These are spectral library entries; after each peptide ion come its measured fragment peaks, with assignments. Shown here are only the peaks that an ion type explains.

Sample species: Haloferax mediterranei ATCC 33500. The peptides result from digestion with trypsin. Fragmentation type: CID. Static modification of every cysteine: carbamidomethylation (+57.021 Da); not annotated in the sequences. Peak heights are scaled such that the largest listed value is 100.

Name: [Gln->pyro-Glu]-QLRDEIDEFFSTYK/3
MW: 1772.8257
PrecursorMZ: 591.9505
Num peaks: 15
86.096 100 L/I immonium
102.054 16 E immonium
120.080 73 F immonium
147.113 13 y1
245.075 33 internal DE
310.177 26 y2
411.227 17 y3
480.244 11 y4-H2O
498.255 44 y4
625.291 33 b5
645.324 26 y5
738.377 21 b6
792.390 22 y6
853.403 36 b7
982.448 17 b8
Estimated confidence: firm, 99%

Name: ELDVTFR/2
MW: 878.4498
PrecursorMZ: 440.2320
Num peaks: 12
72.079 100 V immonium
84.043 22 E-H2O immonium
86.096 82 L/I immonium
120.080 19 F immonium
215.142 26 a2
225.123 23 b2-H2O
322.187 28 y2
340.148 17 b3-H2O
423.233 78 y3
522.298 14 y4
540.264 10 b5-H2O
637.332 36 y5
Estimated confidence: firm, 99%